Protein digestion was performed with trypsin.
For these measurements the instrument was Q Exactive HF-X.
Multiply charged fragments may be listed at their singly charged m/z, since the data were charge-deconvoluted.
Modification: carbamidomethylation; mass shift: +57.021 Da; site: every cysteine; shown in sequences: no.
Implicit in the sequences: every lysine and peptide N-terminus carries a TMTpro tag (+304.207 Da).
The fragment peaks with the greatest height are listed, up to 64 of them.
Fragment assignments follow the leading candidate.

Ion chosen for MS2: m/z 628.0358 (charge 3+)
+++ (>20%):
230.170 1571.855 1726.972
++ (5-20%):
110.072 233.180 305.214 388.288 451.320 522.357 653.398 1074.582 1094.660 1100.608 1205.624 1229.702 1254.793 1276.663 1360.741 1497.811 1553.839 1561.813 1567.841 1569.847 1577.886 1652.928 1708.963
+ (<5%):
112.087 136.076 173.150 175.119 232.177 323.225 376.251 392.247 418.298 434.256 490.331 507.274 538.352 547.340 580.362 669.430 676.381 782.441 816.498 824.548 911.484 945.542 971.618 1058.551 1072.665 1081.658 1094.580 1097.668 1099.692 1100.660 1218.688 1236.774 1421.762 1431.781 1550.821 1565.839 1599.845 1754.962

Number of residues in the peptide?
Peptide length = 8 residues.

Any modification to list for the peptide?
Nope.

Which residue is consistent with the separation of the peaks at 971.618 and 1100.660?
The spacing of 129.042 matches glutamate (E), whose residue mass is 129.043.

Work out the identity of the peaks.
451.32: y1 +K | 522.36: y2 +A | 653.40: y3 +M | 782.44: y4 +E | 911.48: y5 +E | 1058.55: y6 +F | 392.25: b1 +S | 824.55: b2 +K | 971.62: b3 +F | 1100.66: b4 +E | 1229.70: b5 +E | 1360.74: b6 +M | 1431.78: b7 +A | 1072.67: a4 | 305.21: tag ion

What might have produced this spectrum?
SKFEEMAK (secure, 99%)

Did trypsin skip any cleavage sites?
The number of missed sites is 1: after K2.